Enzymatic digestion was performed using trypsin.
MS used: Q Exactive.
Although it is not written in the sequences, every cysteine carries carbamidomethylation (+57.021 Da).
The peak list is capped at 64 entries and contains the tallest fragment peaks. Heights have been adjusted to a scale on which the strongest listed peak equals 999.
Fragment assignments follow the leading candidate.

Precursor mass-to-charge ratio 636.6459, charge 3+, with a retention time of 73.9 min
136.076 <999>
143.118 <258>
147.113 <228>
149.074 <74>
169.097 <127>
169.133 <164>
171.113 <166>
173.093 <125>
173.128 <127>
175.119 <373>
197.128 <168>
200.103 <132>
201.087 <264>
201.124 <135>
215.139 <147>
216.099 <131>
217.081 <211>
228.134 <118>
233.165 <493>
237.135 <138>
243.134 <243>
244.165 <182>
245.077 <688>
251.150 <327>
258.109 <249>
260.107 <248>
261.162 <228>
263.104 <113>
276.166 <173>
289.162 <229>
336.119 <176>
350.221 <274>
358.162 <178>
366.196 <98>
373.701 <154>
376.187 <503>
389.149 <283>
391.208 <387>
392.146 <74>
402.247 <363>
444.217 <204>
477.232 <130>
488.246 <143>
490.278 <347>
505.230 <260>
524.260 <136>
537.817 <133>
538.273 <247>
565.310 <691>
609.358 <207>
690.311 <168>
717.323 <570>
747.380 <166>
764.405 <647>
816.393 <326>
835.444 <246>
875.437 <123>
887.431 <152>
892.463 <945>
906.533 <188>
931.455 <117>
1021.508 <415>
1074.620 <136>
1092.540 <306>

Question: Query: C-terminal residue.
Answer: Arginine (R).

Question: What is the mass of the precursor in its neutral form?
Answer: 1906.916 Da, found by subtracting 1.00728 from the m/z and multiplying the difference by 3.

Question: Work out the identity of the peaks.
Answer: y1 at 175.119 | y2 at 289.162 | y3 at 402.247 | y4 at 565.310 | y6 at 764.405 | y7 at 835.444 | y8 at 892.463 | y9 at 1021.508 | y10 at 1092.540 | b2 at 260.107 | b3 at 389.149 | b7 at 717.323 | b8 at 816.393 | b9 at 887.431 | y6-NH3 at 747.380 | y8-NH3 at 875.437 | AV-CO internal at 143.118 | AV internal at 171.113 | AE-CO internal at 173.093 | IS-CO internal at 173.128 | AQ internal at 200.103 | AE internal at 201.087 | IS internal at 201.124 | EI-CO internal at 215.139 | SGA internal at 216.099 | LN internal at 228.134 | EI internal at 243.134 | QE internal at 258.109 | Y immonium at 136.076

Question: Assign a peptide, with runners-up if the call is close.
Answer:
1. MQEISGAVAEGAQAYLNR | 99%

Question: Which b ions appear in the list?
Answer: b2, b3, b7, b8 and b9.